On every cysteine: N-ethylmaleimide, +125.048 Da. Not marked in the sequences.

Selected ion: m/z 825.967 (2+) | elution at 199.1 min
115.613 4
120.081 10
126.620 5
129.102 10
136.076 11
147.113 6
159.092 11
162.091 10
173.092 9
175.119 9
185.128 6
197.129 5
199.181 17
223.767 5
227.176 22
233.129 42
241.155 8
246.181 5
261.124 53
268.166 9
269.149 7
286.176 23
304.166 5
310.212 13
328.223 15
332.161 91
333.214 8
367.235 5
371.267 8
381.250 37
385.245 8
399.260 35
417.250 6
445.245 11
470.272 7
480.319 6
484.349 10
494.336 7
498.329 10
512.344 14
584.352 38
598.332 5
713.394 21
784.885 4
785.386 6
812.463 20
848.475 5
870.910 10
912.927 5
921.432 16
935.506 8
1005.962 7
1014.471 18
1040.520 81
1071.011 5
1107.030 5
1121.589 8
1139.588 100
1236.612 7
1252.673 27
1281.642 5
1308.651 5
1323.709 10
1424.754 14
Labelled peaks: y1 (175.119), y5 (584.352), y6 (713.394), y7 (812.463), y8 (1040.520), y9 (1139.588), y10 (1252.673), y11 (1323.709), y12 (1424.754), b2 (227.176), b3 (328.223), b4 (399.260), b5 (512.344), y4-17 (470.272), b3-18 (310.212), b4-18 (381.250), b5-18 (494.336), a2 (199.181), a4 (371.267), a5 (484.349), int. TA (173.092), int. AI (185.128), int. LTA-18 (268.166), int. LTA (286.176), int. TAIV (385.245)
Best candidate: LLTAIVCVEPQLAR (confidence 0.99)
Explained intensity: 55%; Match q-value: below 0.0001; From protein: Nucleolar pre-ribosomal-associated protein 1 (Dmel\CG12499, Q9VD07); Position in protein: 234-247; Precursor neutral mass: 1649.919 Da; Order not fixed by the main ion series: P10-A13

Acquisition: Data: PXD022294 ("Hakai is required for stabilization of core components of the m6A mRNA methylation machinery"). Sample source (organism): Drosophila melanogaster. Recorded for this sample: strain: S2R+; material: cells; genotype: control knockdown (lacZ dsRNA). The peptides come from proteins digested with trypsin. Instrument and fragmentation method: Q Exactive Plus, HCD.